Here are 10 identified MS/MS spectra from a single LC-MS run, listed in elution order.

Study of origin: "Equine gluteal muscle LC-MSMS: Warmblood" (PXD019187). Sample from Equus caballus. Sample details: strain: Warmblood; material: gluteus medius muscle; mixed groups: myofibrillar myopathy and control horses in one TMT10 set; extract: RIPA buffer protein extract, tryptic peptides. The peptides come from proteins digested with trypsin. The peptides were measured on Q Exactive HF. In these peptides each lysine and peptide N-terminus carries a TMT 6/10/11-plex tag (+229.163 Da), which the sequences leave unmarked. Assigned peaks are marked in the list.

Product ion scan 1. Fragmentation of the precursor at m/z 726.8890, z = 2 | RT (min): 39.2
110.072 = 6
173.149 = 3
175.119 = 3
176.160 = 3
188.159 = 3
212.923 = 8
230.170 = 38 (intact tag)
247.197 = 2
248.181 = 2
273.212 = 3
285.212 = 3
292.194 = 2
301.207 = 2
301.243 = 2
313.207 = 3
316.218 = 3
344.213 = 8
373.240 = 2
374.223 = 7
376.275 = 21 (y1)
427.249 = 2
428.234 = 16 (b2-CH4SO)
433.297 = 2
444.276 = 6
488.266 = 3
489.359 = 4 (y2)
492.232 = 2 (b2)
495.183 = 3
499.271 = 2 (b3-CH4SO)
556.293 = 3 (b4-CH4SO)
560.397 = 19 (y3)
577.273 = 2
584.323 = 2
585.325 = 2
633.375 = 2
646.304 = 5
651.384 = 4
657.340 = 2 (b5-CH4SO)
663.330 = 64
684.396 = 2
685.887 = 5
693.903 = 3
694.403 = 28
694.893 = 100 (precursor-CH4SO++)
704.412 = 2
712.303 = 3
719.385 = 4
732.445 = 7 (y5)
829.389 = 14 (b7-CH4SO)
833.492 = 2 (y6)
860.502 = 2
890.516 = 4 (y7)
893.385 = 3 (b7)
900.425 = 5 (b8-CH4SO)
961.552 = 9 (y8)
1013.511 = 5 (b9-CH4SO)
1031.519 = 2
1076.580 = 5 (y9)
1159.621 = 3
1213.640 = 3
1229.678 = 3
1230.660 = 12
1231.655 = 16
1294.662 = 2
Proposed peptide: M[Oxidation]DAGTGDAIK
Assignment confidence: 0.90
Other possibilities: nothing close
Molecular formula: C55[13C]8H107N13[15N]2O21S
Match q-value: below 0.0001
Protein: FERM domain containing kindlin 2 (FERMT2, A0A9L0S7S8)
Neutral mass: 1451.763 Da
Order taken from the database: G6-D7

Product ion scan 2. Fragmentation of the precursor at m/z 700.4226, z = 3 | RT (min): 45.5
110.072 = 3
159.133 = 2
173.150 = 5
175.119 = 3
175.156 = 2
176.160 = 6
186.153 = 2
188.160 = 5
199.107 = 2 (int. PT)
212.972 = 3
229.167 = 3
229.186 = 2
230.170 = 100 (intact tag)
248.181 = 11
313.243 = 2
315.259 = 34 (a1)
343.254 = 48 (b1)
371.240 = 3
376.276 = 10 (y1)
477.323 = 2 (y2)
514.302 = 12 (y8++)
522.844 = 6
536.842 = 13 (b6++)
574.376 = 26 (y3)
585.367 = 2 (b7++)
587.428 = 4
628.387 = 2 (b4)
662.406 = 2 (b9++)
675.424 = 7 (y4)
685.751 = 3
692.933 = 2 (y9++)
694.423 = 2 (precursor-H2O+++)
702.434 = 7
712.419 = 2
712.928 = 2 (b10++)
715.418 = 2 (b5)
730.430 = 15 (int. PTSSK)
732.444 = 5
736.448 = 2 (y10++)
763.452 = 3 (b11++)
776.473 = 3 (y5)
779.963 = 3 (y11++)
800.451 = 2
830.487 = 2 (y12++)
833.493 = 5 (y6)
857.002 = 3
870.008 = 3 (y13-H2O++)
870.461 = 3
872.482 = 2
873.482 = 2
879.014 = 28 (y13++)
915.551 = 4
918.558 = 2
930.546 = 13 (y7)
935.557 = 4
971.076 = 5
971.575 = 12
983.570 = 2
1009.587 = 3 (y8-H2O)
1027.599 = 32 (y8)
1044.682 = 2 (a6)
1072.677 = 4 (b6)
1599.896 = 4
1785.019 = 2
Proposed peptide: LPTSSKPPGTTPTK
Assignment confidence: 0.99
Other possibilities: nothing close
Molecular formula: C86[13C]12H166N19[15N]3O27
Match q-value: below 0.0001
Protein: Mitochondrial antiviral-signaling protein (MAVS, A0A3Q2ICL5)
Neutral mass: 2098.246 Da
Order taken from the database: none

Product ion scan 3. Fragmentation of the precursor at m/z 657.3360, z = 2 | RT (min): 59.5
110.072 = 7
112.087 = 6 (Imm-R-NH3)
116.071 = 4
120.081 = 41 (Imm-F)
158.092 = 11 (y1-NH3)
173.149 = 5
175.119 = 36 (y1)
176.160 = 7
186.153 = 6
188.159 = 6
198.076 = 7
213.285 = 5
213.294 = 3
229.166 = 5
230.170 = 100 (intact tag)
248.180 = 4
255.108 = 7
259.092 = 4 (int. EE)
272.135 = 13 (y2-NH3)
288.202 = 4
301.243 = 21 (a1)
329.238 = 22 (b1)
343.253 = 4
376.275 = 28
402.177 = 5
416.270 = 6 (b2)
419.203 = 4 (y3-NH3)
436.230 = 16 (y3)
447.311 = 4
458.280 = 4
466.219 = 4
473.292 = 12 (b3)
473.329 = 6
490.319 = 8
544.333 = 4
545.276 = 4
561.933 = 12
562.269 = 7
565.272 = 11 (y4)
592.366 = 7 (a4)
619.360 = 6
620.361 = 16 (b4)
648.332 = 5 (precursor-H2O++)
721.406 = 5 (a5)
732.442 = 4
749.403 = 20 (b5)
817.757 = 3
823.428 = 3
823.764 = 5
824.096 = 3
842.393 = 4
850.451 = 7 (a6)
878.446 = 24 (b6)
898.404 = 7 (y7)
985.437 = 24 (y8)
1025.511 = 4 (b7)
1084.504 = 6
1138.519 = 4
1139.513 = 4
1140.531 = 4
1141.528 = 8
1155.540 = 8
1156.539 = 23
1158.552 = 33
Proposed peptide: VSGFEEFNR
Assignment confidence: 0.99
Other possibilities: nothing close
Molecular formula: C56[13C]4H89N14[15N]O18
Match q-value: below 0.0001
Protein: Thioredoxin domain-containing protein 17 (TXNDC17, A0A9L0RY71)
Neutral mass: 1312.657 Da
Order taken from the database: none

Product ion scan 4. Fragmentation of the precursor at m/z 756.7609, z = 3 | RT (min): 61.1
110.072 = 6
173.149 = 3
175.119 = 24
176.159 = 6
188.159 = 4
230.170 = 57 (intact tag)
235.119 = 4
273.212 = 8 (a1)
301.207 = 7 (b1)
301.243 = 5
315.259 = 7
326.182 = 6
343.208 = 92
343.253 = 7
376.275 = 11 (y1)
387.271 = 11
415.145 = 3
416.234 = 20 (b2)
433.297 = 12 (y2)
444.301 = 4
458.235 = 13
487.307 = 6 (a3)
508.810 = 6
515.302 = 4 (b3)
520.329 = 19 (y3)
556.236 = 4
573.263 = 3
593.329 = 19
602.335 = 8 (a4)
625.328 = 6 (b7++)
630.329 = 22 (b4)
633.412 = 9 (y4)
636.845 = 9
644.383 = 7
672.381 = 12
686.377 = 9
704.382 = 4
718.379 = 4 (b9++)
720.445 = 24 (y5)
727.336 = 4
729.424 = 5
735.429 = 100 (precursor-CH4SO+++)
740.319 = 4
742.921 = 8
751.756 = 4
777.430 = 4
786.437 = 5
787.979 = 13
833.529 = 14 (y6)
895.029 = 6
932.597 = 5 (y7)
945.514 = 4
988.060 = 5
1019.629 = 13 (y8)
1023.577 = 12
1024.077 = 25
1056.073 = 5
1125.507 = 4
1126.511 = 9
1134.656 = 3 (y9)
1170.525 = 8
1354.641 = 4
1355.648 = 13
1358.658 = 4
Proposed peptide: ADVDM[Oxidation]KDSVISLSGK
Assignment confidence: 0.99
Other possibilities: nothing close
Molecular formula: C89[13C]12H173N20[15N]3O32S
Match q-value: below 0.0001
Protein: Superoxide dismutase [Cu-Zn] (SOD1, P00443)
Neutral mass: 2267.261 Da
Order taken from the database: M5-K6

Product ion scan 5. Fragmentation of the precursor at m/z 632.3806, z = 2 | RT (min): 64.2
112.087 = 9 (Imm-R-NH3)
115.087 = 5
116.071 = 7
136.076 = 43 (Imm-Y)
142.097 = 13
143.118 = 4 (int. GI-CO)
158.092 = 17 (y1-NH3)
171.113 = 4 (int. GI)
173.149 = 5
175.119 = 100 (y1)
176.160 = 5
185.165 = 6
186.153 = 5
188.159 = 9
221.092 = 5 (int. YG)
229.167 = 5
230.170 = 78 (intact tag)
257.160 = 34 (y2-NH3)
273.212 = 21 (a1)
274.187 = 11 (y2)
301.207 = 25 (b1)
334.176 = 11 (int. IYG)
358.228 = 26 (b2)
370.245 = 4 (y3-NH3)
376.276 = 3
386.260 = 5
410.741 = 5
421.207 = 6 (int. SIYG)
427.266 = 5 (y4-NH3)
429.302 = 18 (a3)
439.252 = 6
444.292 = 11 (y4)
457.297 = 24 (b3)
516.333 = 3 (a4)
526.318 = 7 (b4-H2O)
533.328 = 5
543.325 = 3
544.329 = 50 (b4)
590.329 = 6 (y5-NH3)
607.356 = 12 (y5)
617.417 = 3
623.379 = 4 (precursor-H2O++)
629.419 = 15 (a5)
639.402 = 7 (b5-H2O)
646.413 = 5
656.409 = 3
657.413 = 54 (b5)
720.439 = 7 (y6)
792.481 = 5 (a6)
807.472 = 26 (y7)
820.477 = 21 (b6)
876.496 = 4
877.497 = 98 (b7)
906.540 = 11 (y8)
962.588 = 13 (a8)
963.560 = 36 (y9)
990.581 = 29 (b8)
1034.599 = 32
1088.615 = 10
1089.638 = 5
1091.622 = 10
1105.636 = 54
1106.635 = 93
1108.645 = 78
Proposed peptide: AGVSIYGIVR
Assignment confidence: 0.99
Other possibilities: nothing close
Molecular formula: C55[13C]4H99N14[15N]O15
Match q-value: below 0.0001
Protein: Carboxymethylenebutenolidase homolog (CMBL, F6UL42)
Neutral mass: 1262.747 Da
Order taken from the database: none

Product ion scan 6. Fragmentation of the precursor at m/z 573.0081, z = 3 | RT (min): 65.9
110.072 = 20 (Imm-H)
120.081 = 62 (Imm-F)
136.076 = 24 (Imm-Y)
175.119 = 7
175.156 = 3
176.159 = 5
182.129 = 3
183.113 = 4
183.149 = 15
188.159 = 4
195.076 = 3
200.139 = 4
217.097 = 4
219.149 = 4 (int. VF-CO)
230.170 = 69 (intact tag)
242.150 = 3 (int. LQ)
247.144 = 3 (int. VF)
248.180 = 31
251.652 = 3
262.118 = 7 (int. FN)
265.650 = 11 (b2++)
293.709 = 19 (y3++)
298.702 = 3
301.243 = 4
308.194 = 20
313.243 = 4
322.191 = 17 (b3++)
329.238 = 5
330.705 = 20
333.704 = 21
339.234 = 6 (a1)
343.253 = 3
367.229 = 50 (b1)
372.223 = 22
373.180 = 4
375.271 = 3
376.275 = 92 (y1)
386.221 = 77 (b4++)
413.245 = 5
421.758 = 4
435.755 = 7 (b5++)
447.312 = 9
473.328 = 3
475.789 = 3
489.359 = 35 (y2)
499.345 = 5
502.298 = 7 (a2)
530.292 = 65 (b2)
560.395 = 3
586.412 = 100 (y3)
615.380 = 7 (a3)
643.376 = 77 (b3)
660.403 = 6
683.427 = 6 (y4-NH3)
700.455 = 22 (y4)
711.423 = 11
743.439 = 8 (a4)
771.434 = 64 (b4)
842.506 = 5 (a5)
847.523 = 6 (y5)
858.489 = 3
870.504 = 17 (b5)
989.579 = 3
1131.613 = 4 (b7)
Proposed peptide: HYLQVFNPIK
Assignment confidence: 0.99
Other possibilities: nothing close
Molecular formula: C77[13C]8H131N17[15N]2O18
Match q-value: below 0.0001
Protein: Ceruloplasmin (CP, F6PQ46)
Neutral mass: 1716.002 Da
Order taken from the database: none

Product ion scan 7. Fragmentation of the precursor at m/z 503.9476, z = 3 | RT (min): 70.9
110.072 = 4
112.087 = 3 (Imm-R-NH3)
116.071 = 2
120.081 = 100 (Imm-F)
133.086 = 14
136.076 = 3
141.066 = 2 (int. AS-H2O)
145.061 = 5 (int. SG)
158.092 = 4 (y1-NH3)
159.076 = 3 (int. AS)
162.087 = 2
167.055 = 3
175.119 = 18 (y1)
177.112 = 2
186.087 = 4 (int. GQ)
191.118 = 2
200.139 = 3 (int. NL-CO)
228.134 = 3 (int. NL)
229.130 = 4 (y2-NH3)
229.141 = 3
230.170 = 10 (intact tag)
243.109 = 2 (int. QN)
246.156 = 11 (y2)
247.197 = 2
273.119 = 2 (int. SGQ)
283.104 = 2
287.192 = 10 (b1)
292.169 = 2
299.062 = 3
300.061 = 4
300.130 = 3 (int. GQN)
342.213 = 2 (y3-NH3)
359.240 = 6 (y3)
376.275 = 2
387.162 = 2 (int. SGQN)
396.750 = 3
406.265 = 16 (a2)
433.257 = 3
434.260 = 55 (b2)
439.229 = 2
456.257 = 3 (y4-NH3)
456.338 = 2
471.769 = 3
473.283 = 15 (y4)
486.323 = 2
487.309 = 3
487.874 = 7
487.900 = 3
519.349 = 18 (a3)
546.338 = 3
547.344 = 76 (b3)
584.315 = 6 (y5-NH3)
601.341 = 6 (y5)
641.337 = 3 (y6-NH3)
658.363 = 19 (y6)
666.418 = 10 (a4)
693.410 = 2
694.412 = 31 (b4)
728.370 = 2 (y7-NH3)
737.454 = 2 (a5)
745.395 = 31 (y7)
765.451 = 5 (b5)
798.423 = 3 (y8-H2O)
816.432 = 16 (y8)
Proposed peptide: GFLFASGQNLAR
Assignment confidence: 0.99
Other possibilities: nothing close
Molecular formula: C66[13C]4H109N18[15N]O18
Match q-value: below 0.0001
Neutral mass: 1508.821 Da
Order taken from the database: none

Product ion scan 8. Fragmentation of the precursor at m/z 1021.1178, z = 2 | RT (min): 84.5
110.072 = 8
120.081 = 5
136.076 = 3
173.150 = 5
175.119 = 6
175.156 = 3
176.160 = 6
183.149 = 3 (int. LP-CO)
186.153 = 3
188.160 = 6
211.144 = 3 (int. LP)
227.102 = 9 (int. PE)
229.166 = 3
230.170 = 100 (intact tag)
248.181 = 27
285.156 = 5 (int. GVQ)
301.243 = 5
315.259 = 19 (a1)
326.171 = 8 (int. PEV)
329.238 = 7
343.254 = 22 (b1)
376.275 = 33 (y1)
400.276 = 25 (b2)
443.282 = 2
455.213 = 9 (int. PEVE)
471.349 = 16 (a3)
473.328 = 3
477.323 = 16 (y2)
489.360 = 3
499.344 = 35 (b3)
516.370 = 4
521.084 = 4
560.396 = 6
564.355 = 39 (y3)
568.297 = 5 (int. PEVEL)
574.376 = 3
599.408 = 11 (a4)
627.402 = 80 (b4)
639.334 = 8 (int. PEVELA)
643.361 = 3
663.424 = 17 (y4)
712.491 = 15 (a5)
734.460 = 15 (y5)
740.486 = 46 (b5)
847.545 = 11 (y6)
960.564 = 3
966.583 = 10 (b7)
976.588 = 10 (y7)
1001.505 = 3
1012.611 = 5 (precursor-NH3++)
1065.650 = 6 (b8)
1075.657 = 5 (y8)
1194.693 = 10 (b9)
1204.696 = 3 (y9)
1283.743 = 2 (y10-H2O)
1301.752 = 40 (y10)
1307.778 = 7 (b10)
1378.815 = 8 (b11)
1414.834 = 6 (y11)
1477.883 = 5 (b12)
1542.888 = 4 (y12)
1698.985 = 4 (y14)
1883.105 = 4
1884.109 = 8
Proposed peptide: IGVQLPEVELAVSTK
Assignment confidence: 0.99
Other possibilities: nothing close
Molecular formula: C87[13C]8H163N19[15N]2O27
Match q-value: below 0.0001
Neutral mass: 2040.221 Da
Order taken from the database: none

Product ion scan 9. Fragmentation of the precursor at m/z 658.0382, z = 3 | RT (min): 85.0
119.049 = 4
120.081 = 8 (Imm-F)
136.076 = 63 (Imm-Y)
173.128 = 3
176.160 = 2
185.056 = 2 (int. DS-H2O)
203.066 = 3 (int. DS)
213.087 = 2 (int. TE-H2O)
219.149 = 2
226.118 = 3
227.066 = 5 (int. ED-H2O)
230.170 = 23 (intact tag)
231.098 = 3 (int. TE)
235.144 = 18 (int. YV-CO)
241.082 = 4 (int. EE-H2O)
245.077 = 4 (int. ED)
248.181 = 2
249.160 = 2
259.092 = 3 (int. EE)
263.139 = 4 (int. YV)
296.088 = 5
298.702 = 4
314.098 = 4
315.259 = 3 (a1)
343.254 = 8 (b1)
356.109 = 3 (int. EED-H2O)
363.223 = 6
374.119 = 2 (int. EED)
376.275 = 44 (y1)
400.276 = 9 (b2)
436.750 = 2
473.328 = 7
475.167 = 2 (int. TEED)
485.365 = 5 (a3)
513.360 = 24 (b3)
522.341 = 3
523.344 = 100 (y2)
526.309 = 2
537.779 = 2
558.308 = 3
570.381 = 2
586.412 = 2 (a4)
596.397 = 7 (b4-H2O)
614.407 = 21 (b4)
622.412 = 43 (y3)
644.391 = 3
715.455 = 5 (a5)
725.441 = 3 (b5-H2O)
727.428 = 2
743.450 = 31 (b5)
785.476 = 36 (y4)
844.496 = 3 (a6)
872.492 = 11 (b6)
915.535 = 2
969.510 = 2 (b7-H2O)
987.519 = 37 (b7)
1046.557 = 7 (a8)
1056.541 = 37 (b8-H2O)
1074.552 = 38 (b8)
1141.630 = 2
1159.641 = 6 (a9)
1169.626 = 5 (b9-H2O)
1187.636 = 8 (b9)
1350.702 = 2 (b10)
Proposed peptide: LGLTEEDSIYVFK
Assignment confidence: 0.99
Other possibilities: nothing close
Molecular formula: C86[13C]8H148N16[15N]2O27
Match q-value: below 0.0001
Protein: Calsequestrin (CASQ1, A0A9L0SWM0)
Neutral mass: 1971.093 Da
Order taken from the database: none

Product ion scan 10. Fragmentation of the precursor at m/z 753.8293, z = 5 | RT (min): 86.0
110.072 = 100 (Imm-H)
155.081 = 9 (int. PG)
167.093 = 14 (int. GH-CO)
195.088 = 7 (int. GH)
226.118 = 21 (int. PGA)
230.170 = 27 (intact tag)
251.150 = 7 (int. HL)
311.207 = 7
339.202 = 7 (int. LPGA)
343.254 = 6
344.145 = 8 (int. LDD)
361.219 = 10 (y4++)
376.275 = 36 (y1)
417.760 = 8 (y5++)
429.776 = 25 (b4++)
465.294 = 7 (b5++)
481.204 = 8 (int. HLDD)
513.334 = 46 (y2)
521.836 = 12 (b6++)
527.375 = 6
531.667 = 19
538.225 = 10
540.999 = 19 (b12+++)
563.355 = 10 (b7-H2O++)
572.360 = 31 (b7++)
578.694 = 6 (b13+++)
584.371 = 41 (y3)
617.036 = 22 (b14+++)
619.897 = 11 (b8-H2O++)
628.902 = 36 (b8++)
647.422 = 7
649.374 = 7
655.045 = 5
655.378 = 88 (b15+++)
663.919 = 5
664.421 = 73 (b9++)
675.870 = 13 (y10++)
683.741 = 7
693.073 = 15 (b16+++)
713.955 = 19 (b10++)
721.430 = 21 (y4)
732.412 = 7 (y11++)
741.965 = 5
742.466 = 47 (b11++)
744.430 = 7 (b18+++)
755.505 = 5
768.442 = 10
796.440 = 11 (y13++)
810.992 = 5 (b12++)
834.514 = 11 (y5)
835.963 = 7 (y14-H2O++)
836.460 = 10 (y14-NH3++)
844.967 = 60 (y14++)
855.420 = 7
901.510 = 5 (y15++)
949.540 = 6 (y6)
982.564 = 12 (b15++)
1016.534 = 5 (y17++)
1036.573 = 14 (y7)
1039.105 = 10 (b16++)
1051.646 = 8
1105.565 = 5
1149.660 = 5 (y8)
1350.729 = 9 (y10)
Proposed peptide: KVGDALTLAVGHLDDLPGALSNLSDLHAHK
Assignment confidence: 0.99
Other possibilities: nothing close
Molecular formula: C159[13C]12H281N42[15N]3O49
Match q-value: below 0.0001
Neutral mass: 3764.110 Da
Order taken from the database: K1-D4, S21-N22